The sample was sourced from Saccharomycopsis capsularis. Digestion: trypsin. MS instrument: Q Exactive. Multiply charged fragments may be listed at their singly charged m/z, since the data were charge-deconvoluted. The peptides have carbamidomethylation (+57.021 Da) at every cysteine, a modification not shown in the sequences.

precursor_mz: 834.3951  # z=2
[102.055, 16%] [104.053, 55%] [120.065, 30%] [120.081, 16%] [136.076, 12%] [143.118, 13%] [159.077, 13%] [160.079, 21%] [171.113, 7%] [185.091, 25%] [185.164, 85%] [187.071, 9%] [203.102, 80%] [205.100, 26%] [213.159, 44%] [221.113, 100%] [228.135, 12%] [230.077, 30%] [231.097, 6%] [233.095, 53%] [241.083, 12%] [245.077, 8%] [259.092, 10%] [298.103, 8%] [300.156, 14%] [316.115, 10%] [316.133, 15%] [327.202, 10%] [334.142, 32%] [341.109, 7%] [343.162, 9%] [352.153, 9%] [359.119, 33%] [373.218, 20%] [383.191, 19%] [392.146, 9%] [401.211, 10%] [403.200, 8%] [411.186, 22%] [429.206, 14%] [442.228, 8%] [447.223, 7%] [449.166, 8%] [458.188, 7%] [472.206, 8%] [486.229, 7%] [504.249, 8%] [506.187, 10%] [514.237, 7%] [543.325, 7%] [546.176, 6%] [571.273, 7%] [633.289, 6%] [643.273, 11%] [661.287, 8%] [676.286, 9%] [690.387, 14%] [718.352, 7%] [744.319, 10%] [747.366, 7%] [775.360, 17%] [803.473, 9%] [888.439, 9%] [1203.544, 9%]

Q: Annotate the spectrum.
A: y1-H2O = 102.055 | imm M = 104.053 | y1 = 120.065 | imm F = 120.081 | internal GI-CO = 143.118 | internal EG-CO = 159.077 | internal GI = 171.113 | a2 = 185.164 | internal EG = 187.071 | y2-H2O = 203.102 | internal MT-CO = 205.100 | b2 = 213.159 | y2 = 221.113 | internal IN = 228.135 | internal ND = 230.077 | internal EE-CO = 231.097 | internal MT = 233.095 | internal EE-H2O = 241.083 | internal DE = 245.077 | internal EE = 259.092 | internal EEG-H2O = 298.103 | internal GIE = 300.156 | internal EEG = 316.115 | b3 = 327.202 | y3-H2O = 334.142 | internal NDE-H2O = 341.109 | internal IND = 343.162 | y3 = 352.153 | internal NDE = 359.119 | internal DEF = 392.146 | internal GLMT = 403.200 | b4 = 442.228 | y4-H2O = 447.223 | internal DEFG = 449.166 | internal INDE = 472.206 | y5-H2O = 504.249 | internal NDEF = 506.187 | b5 = 571.273 | y6-H2O = 633.289 | a7 = 747.366 | b7 = 775.360 | b8 = 888.439 | b11 = 1203.544

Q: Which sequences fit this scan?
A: VINDEFGIEEGLMTT, probability 0.99

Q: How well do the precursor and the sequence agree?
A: The error is -0.2 ppm relative to the theoretical m/z of 834.3953.